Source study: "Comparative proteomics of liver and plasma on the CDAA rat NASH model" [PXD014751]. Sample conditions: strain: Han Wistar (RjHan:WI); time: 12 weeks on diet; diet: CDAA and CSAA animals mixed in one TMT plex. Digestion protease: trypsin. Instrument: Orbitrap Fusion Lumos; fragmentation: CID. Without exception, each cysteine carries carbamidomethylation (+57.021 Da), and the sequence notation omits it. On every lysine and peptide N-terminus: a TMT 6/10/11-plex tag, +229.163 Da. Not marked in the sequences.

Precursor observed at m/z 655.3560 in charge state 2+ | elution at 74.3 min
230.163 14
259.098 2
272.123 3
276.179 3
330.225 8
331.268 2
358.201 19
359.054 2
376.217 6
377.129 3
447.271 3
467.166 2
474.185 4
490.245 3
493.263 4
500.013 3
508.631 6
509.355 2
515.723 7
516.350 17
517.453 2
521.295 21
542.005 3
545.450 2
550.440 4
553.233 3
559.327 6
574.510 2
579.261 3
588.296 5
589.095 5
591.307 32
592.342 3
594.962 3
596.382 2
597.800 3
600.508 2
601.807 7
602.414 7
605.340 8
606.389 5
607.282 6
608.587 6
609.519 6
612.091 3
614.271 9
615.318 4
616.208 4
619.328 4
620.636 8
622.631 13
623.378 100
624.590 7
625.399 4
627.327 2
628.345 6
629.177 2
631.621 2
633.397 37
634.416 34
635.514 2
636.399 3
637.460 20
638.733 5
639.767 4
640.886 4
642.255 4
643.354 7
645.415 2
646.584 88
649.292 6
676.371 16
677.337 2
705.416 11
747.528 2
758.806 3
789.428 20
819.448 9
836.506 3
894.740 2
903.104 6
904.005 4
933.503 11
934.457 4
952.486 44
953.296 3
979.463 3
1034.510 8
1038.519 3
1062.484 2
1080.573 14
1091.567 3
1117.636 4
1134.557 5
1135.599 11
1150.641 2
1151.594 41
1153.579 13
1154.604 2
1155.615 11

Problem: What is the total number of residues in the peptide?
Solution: 9 residues.

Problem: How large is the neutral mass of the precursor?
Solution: It is 1308.697 Da, since (m/z − 1.00728) × 2 gives that value.

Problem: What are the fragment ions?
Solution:
- 789.428: y7
- 952.486: y8
- 521.295: b2
- 705.416: b4
- 819.448: b5
- 933.503: b6
- 1135.599: b8
- 606.389: a3

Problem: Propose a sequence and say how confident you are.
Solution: QYIANNTTR [99%]

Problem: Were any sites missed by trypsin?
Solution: No missed sites.

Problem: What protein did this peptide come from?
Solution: Poly [ADP-ribose] polymerase (Parp14, F1LZ05), residues 1524 to 1532 (shared; other genes: 1).

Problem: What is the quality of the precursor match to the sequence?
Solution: Error in ppm: -1.1 (calculated m/z 655.3567).

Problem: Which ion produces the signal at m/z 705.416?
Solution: That peak, m/z 705.416, is b4: the first 4 residues (QYIA), charge 1+.